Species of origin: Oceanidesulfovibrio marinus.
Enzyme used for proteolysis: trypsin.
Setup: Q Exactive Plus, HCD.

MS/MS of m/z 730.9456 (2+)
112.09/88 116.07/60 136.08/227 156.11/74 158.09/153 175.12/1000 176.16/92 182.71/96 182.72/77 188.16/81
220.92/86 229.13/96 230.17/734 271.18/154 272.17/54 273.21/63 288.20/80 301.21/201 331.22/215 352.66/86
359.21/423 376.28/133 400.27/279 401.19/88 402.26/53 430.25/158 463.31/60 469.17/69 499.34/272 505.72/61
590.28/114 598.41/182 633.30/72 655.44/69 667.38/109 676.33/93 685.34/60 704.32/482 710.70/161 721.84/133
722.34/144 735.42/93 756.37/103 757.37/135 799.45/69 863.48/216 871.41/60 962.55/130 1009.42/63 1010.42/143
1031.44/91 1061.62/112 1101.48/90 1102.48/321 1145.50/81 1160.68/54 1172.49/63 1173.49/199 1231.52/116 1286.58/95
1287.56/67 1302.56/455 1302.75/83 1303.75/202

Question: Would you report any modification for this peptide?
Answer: Yes, namely a TMT 6/10/11-plex tag on the N-terminus and a TMT 6/10/11-plex tag on K11.

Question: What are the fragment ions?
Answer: 230.17: intact tag | 359.21: y5-18^2 | 400.27: b2 | 499.34: b3 | 863.48: y7 | 301.21: b1 | 598.41: b4 | 376.28: y1 | 962.55: y8 | 1061.62: y9 | 735.42: y5 | 655.44: b5 | 273.21: a1 | 463.31: y2 | 1160.68: y10

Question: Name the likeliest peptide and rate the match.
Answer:
1. [TMT6plex]-AVVVGAGNTSK[TMT6plex] (confidence 99%)

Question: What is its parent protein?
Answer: Undecaprenyl-phosphate glucose phosphotransferase (E8L03_20205, A0ABX6NKF9), residues 186 to 196.

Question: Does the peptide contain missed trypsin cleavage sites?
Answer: No site was missed.